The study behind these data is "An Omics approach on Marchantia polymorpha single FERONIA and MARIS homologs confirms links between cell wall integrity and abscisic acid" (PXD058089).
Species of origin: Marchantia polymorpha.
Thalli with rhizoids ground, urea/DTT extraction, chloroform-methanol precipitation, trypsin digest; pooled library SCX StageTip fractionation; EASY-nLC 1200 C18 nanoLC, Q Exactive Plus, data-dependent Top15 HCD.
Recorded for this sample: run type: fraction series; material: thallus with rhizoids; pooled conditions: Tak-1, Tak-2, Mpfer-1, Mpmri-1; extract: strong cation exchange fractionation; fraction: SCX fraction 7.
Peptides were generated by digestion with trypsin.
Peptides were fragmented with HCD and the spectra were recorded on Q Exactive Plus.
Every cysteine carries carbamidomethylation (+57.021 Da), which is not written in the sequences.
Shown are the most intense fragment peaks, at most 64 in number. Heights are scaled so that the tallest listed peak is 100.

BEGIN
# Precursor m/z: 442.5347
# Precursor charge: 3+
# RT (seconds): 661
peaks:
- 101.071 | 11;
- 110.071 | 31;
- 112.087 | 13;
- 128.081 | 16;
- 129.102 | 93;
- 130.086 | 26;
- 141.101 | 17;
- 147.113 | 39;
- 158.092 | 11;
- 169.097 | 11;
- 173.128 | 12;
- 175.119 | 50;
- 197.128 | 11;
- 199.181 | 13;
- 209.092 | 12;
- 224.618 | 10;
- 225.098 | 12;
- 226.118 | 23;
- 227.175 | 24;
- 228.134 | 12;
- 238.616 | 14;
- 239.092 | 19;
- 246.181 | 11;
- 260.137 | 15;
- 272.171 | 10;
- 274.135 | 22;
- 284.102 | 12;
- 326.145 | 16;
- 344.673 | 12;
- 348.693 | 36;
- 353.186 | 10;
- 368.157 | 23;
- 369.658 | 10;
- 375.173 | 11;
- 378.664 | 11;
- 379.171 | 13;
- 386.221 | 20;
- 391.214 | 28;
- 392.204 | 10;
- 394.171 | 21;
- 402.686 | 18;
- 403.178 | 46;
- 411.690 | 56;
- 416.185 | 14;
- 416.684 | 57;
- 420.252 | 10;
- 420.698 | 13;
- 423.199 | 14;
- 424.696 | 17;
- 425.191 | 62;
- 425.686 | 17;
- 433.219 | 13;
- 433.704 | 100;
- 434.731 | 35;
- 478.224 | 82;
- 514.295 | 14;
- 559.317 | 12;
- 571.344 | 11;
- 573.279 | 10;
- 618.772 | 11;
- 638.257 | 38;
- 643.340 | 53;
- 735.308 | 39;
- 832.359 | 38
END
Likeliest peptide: APSHTPPCSSER (confidence 99%)
Explained intensity: 34%
Backbone bonds with an ion: 6 of 11
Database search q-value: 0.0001
Protein match: CHCH domain-containing protein (AXG93_2490s1440, A0A176W6K6)
Precursor neutral mass: 1324.582 Da
Peak labels: 175.119 y1+, 478.224 y4+, 638.257 y5+, 735.308 y6+, 368.157 y6++, 832.359 y7+, 416.684 y7++, 169.097 b2+, 344.673 b7++, 158.092 y1-NH3+, 618.772 y11-H2O++, 375.173 b4-H2O+, 238.616 b5-H2O++, 573.279 b6-H2O+, 141.101 a2+, 228.134 a3+, 326.145 internal SHT, 423.199 internal PSHT, 433.219 internal HTPP, 110.071 imm. H, 112.087 imm. R-NH3